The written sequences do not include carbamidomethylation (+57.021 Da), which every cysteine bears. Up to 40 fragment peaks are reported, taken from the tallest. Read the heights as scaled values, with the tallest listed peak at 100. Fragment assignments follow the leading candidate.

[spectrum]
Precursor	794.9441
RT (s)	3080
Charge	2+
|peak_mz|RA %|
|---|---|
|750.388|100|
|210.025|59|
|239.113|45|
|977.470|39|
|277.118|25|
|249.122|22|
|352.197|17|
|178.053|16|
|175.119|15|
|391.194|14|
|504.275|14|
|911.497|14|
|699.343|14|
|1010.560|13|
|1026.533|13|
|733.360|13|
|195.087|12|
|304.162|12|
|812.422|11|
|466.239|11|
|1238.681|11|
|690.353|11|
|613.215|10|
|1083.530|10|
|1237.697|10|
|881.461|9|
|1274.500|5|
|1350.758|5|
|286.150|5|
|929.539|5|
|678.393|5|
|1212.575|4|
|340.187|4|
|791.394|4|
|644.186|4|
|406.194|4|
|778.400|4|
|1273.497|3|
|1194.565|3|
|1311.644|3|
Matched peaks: {"406.194": "y4+", "699.343": "y7+ +GHV", "812.422": "y8+ +I", "1237.697": "y12+", "1350.758": "y13+ +I", "239.113": "b2+ +TH", "352.197": "b3+ +I", "466.239": "b4+ +N", "504.275": "y10-NH3++", "929.539": "b9-H2O+"}
Possible peptides:
#1 THINVVIIGHVDSGK (confidence 0.65)
#2 THINVIVIGHVDSGK (confidence 0.25)
The peaks leave doubt about the order of one residue pair.
Measured neutral mass: 1587.874 Da

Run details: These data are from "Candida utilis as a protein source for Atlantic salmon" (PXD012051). Sample species: Salmo salar. Sample conditions: material: blood plasma. Proteolytic enzyme: trypsin. Acquired on Q Exactive.